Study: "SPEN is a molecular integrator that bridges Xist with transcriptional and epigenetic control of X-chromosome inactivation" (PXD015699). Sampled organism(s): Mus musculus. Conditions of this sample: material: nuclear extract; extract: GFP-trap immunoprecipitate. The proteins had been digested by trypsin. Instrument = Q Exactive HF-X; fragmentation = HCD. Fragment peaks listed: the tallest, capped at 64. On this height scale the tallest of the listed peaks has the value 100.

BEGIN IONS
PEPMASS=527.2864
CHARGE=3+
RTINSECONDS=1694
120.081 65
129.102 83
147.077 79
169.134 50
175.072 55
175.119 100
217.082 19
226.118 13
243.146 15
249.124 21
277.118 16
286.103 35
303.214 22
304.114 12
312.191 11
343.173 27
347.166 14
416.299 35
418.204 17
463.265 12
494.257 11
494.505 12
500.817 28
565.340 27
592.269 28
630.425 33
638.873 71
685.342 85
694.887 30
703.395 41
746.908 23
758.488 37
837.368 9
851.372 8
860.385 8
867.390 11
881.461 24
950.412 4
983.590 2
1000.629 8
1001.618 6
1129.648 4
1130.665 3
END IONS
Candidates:
#1 SSEFENKQTLLKR - 99%
Mods: none
Calculated mass: 1578.8366 Da
Precursor mass error: +0.5 ppm
From protein: Serine-protein kinase ATM (Atm, Q62388)
Residues: 2417-2429
Ion assignments:
m/z 120.081: immonium F
m/z 147.077: a2
m/z 175.072: b2
m/z 175.119: y1
m/z 217.082: int SE
m/z 243.146: int NK
m/z 249.124: int EF-CO
m/z 277.118: int EF
m/z 286.103: b3-H2O
m/z 303.214: y2
m/z 304.114: b3
m/z 416.299: y3
m/z 500.817: y8²⁺
m/z 565.340: y9²⁺
m/z 630.425: y5
m/z 638.873: y10²⁺
m/z 694.887: y11-NH3²⁺
m/z 703.395: y11²⁺
m/z 746.908: y12²⁺
m/z 758.488: y6
m/z 950.412: b8
m/z 983.590: y8-NH3
m/z 1000.629: y8